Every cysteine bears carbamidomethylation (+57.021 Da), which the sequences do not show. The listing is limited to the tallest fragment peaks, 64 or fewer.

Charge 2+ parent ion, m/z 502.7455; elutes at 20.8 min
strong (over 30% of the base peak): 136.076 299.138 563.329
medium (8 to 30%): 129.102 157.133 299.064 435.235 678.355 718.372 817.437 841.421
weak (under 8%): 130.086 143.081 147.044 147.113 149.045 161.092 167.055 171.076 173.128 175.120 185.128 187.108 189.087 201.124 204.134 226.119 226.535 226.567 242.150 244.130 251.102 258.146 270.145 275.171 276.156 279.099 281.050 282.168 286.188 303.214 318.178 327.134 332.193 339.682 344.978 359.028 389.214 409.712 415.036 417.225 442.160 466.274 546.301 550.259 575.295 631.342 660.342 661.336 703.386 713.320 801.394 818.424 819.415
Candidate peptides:
  YYDPYRK (high)
PTMs: none
Calculated monoisotopic mass: 1003.4763 Da
Explained intensity: 61%
Protein match: Subtilisin-like serine protease (Ferpe_1165, H9UCM0)
Residues: 322-328
Organism: Fervidobacterium pennivorans
Fragment ions:
m/z 129.102: y1-H2O
m/z 130.086: y1-NH3
m/z 136.076: imm. Y
m/z 147.113: y1
m/z 251.102: int YD-CO
m/z 279.099: int YD
m/z 282.168: y4(2+)
m/z 286.188: y2-NH3
m/z 299.138: a2
m/z 303.214: y2
m/z 327.134: b2
m/z 339.682: y5(2+)
m/z 417.225: int PYR
m/z 442.160: b3
m/z 466.274: y3
m/z 546.301: y4-NH3
m/z 563.329: y4
m/z 660.342: y5-H2O
m/z 661.336: y5-NH3
m/z 678.355: y5
m/z 841.421: y6

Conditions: The biological source of the sample is Fervidobacterium pennivorans DSM 9078. The sample: strain: DSM 9078; genome: CP003260. The digesting enzyme was trypsin. For these measurements the instrument was Orbitrap Exploris 480.